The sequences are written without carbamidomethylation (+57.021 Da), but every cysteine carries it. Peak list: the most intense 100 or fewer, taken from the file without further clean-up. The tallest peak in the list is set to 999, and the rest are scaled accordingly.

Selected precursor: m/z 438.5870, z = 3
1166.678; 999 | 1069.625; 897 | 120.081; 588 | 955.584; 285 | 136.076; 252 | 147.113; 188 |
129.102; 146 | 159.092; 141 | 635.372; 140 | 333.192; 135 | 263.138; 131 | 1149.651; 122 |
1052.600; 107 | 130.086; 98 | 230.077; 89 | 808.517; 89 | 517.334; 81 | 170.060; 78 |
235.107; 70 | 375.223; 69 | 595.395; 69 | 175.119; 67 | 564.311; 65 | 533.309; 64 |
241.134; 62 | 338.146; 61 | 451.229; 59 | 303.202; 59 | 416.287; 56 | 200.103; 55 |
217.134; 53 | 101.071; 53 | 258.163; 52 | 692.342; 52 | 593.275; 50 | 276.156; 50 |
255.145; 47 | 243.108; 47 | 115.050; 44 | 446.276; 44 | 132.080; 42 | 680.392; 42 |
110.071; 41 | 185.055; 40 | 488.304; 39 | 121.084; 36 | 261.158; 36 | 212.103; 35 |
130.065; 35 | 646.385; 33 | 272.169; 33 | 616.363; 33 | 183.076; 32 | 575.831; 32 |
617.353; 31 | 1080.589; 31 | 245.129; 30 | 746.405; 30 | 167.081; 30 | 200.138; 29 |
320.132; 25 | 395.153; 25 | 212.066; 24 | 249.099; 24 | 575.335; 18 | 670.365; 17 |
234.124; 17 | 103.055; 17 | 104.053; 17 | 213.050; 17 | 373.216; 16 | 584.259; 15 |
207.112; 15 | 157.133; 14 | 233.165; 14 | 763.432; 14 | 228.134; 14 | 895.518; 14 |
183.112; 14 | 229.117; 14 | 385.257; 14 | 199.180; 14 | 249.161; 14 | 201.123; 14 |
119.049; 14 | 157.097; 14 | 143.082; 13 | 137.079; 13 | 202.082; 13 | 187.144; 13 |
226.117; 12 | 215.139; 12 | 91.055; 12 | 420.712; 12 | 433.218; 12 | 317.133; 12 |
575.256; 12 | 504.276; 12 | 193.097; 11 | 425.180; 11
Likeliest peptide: FPNFGRPILPR
Probability correct: 99%
PTMs: none
Calculated monoisotopic mass: 1312.7404 Da
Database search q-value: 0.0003
Observed mass: 1312.739 Da
Marked peaks: 120.081 [Imm-F], 121.084 [Imm-F+i], 175.119 [y1], 212.103 [int. PN], 217.134 [a2], 245.129 [b2], 255.145 [y2-NH3], 272.169 [y2], 385.257 [y3], 575.335 [y10-NH3²⁺], 595.395 [y5], 808.517 [y7], 955.584 [y8], 1052.600 [y9-NH3], 1069.625 [y9], 1149.651 [y10-NH3], 1166.678 [y10]

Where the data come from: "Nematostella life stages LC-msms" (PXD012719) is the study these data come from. The sample is from Nematostella vectensis. Eggs dejellied with cysteine; lysis in 8 M urea/ammonium bicarbonate, DTT/iodoacetamide, trypsin digestion, C18 StageTip desalting; nanoUHPLC 180-min gradient on 50 cm PepMap C18, Q Exactive Plus, data-dependent top-15 HCD. The enzyme used for digestion was trypsin. Peaks come from MaxQuant's processed lists, in which most multiply charged fragments are given as 1+.